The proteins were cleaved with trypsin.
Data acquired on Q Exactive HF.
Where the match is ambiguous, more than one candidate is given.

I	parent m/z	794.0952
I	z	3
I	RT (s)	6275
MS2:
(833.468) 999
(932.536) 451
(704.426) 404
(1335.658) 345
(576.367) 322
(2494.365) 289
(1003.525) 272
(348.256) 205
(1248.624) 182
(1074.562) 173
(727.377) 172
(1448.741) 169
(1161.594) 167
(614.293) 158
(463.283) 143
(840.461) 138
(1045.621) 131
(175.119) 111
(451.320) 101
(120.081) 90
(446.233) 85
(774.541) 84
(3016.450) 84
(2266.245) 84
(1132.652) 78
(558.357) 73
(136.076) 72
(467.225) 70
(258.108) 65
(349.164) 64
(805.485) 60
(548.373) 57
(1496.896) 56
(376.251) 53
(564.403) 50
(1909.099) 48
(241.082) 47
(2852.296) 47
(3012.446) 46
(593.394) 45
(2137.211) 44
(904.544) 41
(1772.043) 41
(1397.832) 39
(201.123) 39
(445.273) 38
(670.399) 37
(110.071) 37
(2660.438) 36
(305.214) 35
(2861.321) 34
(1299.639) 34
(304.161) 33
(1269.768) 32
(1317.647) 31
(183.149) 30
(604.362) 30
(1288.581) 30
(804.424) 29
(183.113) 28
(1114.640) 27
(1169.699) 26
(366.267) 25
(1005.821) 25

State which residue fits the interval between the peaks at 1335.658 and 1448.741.
The difference is 113.083, which corresponds to leucine or isoleucine (L/I), residue mass 113.084.

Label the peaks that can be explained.
175.12 y1 +R, 304.16 y2 +E, 467.23 y3 +Y, 614.29 y4 +F, 727.38 y5 +L, 840.46 y6 +L, 1003.53 y7 +Y, 1074.56 y8 +A, 1161.59 y9 +S, 1248.62 y10 +S, 1335.66 y11 +S, 1448.74 y12 +L, 376.25 b1 +[+304.2071]-A, 463.28 b2 +S, 576.37 b3 +L, 704.43 b4 +Q, 833.47 b5 +E, 932.54 b6 +V, 1045.62 b7 +L, 1132.65 b8 +S, 1317.65 y11-18, 445.27 b2-18, 558.36 b3-18, 1114.64 b8-18, 348.26 a1, 548.37 a3, 904.54 a6, 183.11 SL-18 internal, 201.12 SL internal, 258.11 QE internal, 120.08 immonium F, 136.08 immonium Y, 305.21 whole tag

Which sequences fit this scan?
[+304.2071]-ASLQEVLSSSAYLLFYER [99%]